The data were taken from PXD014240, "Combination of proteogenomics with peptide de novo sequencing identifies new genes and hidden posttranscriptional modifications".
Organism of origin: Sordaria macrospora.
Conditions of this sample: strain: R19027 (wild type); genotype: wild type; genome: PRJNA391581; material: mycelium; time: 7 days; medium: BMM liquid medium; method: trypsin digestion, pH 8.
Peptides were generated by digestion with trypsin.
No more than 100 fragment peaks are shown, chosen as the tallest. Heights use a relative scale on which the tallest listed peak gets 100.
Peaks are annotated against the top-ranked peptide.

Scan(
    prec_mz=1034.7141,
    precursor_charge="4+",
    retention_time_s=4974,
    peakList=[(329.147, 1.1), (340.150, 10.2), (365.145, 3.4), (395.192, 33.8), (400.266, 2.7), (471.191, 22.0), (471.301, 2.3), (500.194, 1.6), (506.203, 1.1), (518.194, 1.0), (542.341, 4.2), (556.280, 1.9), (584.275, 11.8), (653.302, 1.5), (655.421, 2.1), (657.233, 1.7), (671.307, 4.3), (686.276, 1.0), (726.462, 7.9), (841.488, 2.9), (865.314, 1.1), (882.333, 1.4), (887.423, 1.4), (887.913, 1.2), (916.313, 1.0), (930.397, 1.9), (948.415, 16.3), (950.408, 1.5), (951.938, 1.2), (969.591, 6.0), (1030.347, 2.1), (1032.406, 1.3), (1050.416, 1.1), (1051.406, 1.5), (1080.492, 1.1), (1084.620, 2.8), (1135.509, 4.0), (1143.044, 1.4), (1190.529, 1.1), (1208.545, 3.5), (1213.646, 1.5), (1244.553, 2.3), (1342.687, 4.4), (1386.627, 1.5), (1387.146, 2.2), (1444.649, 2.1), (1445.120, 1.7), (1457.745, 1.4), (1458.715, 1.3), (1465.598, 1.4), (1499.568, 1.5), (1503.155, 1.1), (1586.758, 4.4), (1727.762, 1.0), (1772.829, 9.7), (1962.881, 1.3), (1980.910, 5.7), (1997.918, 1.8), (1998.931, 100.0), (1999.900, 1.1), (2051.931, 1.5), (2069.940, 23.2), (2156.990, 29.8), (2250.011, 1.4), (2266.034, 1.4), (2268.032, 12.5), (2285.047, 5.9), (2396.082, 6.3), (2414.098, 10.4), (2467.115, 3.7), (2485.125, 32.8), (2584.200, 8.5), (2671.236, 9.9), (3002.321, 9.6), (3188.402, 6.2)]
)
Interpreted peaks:
400.266	y3 +KPR
471.301	y4 +A
542.341	y5 +A
655.421	y6 +L
726.462	y7 +A
841.488	y8 +D
969.591	y9 +K
1084.620	y10 +D
1213.646	y11 +E
1342.687	y12 +E
1586.758	y14 +ED
1772.829	y16 +GE
1998.931	y18 +PE
2069.940	y19 +A
2156.990	y20 +S
2285.047	y21 +Q
1143.044	y21++
2414.098	y22 +E
2485.125	y23 +A
2584.200	y24 +V
2671.236	y25 +S
1386.627	y26++ +T
3002.321	y28 +DD
3188.402	y29 +W
340.150	b3 +[Gln->pyro-Glu]-QLD
471.191	b4 +M
584.275	b5 +L
671.307	b6 +S
948.415	b8 +NY
1465.598	b12
1980.910	y18-H2O
2051.931	y19-H2O
2268.032	y21-NH3
2396.082	y22-H2O
2467.115	y23-H2O
653.302	b6-H2O
930.397	b8-H2O
556.280	a5
329.147	internal AEQ
365.145	internal SNY
657.233	internal PEGEED
Possible peptides:
#1 [Gln->pyro-Glu]-QLDMLSNYWDDTSVAEQSAPEGEEDEEDKDALAAKPR | 99%
Modified residues: cyclisation to pyroglutamate on the N-terminus
Theoretical neutral mass: 4134.8124 Da
Precursor mass error: +3.6 ppm
Intensity explained: 82%
Species: Sordaria macrospora